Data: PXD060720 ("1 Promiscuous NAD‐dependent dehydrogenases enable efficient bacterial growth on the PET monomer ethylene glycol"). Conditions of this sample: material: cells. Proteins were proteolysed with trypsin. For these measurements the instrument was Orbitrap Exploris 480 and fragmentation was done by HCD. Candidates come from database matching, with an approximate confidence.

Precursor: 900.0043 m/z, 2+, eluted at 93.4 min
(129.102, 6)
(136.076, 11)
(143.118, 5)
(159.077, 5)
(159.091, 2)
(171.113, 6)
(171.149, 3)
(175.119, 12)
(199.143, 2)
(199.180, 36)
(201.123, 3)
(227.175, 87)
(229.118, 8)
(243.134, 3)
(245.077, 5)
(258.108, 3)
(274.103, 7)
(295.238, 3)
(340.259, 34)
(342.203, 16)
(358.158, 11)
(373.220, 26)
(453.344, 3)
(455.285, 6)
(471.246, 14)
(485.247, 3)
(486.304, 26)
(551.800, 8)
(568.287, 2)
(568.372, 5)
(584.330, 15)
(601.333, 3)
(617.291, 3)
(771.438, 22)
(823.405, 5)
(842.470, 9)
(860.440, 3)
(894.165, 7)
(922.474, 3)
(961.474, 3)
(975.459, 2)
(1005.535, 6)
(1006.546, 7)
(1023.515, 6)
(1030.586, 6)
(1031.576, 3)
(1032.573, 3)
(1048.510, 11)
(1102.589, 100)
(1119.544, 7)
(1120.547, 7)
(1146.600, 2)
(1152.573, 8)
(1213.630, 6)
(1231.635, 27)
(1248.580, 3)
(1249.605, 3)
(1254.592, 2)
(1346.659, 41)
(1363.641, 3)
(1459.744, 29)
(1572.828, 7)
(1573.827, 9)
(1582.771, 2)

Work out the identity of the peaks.
175.12 (y1 +R), 373.22 (y3 +PT), 486.30 (y4 +I), 601.33 (y5 +D), 771.44 (y7 +GL), 842.47 (y8 +A), 1005.54 (y9 +Y), 1102.59 (y10 +P), 551.80 (y10++), 1231.64 (y11 +E), 1346.66 (y12 +D), 1459.74 (y13 +L), 1572.83 (y14 +I), 227.18 (b2 +LL), 340.26 (b3 +I), 453.34 (b4 +L), 568.37 (b5 +D), 1213.63 (y11-H2O), 199.18 (a2), 143.12 (int(GL-CO)), 171.11 (int(GL)), 201.12 (int(LD-CO)), 229.12 (int(LD)), 245.08 (int(DE)), 342.20 (int(ILD)), 358.16 (int(LDE)), 455.29 (int(LILD)), 471.25 (int(ILDE)), 617.29 (int(PYAGLD)), 136.08 (imm(Y)), 1006.55 (y9 iso1), 1573.83 (y14 iso1)

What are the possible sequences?
* LLILDEPYAGLDIPTR - 0.99

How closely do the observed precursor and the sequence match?
The m/z calculates to 900.0011, so the error is +3.6 ppm.

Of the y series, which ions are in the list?
y1, y3, y4, y5, y7, y8, y9, y10, y11, y12, y13 and y14.

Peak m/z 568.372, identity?
At m/z 568.372 the ion is b5, which denotes the first 5 residues (LLILD), charge 1+.